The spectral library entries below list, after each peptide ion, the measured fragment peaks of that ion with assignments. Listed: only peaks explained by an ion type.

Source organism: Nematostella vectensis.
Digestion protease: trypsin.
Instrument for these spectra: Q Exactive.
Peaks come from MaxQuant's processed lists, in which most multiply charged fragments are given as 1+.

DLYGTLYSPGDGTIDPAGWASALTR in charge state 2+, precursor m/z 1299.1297
201.123	17	a2+
229.118	18	b2+
276.166	16	y2+
389.252	36	y3+
392.182	17	b3+
460.292	14	y4+
532.242	109	b5-H2O+
547.320	83	y5+
550.246	71	b5+
618.357	102	y6+
635.341	19	a6+
645.323	176	b6-H2O+
663.336	79	b6+
804.436	13	y7+
808.382	64	b7-H2O+
826.399	72	b7+
861.453	85	y8+
886.432	34	y18++
895.417	97	b8-H2O+
913.435	43	b8+
932.490	44	y9+
1029.546	767	y10+
1144.577	172	y11+
1257.654	39	y12+
1415.719	189	y14+
1587.780	81	y16+
1666.837	35	y17-H2O+
1684.824	999	y17+
1753.861	35	y18-H2O+
1771.863	391	y18+
1934.915	203	y19+
Probability correct: 0.99